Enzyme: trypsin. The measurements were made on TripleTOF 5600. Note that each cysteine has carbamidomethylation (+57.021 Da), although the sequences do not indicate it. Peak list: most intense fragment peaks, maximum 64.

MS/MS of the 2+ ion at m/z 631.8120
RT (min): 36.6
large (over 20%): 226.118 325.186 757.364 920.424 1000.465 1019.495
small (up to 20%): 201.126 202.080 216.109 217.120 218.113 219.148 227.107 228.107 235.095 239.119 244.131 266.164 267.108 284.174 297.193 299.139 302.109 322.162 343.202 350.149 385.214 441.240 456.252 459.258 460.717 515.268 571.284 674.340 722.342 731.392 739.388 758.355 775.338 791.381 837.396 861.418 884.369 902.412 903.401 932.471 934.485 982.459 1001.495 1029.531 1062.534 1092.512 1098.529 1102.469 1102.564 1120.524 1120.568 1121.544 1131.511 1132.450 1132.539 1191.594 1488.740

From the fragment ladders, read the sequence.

Since the precursor at m/z 631.8120 has charge 2+, its neutral mass is 1261.609 Da.

y ions read from the C-terminal end; the starting point is water plus a proton (19.018):
y2 284.174: +265.156 = a gap that may be H + K (this step gives no order)
y3 385.214: +101.040 = T
y4 456.252: +71.038 = A
y5 571.284: +115.032 = D
y6 757.364: +186.080 = W
y7 920.424: +163.060 = Y
y8 1019.495: +99.071 = V
y9 1120.524: +101.029 = T
Between the last y ion and the whole peptide (MH+): 142.09 = a mass that would fit A + A

In the b series, reading runs from the N-terminus and begins at a proton (1.007):
b? 244.131: +243.124 = a gap that may be D + K, or R + S (this step gives no order)
b? 343.202: +99.071 = V

From these steps alone: {142.09}TVYWDAT{265.156}.

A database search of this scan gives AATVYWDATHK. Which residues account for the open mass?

142.09 = AA (calculated 142.074)
265.156 = HK (calculated 265.154)
The peptide's calculated mass is 1261.609 Da.

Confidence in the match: high, 99%
Peaks accounted for:
* 284.174 = y2
* 385.214 = y3
* 456.252 = y4
* 571.284 = y5
* 757.364 = y6
* 920.424 = y7
* 460.717 = y7 2+
* 1019.495 = y8
* 1120.524 = y9
* 1191.594 = y10
* 244.131 = b3
* 343.202 = b4
* 902.412 = y7-H2O
* 903.401 = y7-NH3
* 1001.495 = y8-H2O
* 226.118 = b3-H2O
* 325.186 = b4-H2O
* 674.340 = b6-H2O
* 201.126 = int(TV)
* 350.149 = int(YW)